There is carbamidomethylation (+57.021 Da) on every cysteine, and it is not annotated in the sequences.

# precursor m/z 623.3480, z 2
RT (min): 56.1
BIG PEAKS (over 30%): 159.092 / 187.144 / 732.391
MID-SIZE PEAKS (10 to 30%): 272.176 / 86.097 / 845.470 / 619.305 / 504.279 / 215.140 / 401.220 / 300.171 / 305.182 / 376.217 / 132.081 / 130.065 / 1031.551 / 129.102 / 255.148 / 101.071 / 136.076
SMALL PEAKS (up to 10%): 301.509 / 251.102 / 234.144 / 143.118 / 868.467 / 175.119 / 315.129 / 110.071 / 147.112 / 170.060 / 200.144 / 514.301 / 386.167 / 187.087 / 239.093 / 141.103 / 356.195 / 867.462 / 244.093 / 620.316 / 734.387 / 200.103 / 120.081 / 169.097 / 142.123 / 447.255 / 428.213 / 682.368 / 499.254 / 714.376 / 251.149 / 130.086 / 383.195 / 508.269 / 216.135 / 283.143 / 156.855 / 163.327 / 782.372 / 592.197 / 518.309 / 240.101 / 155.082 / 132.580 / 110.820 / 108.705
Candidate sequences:
1) TLWLLDGAAASK - 0.99
PTMs: none; Precursor mass error: +4.0 ppm; Matched intensity: 68%; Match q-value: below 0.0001; From protein: 6-phosphogluconolactonase (pgl, A0ABY6I3N1); Species: Streptomyces peucetius; Neutral mass: 1244.681 Da; Order taken from the database: T1-L2
Matched peaks:
86.097  imm. L/I
129.102  y_1-H2O
130.086  y_1-NH3
147.112  y_1
159.092  imm. W
187.144  a_2
200.103  internal-GAA
215.140  b_2
216.135  y_2-H2O
234.144  y_2
244.093  internal-DGA
272.176  internal-LW-CO
300.171  internal-LW
305.182  y_3
315.129  internal-DGAA
376.217  y_4
401.220  b_3
447.255  y_5
504.279  y_6
514.301  b_4
619.305  y_7
714.376  y_8-H2O
732.391  y_8
845.470  y_9
1031.551  y_10

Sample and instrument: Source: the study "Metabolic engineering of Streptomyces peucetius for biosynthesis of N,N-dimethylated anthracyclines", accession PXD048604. The sample was sourced from Streptomyces peucetius subsp. caesius. Protease used: trypsin. Spectra were acquired by HCD fragmentation; the instrument was Q Exactive HF.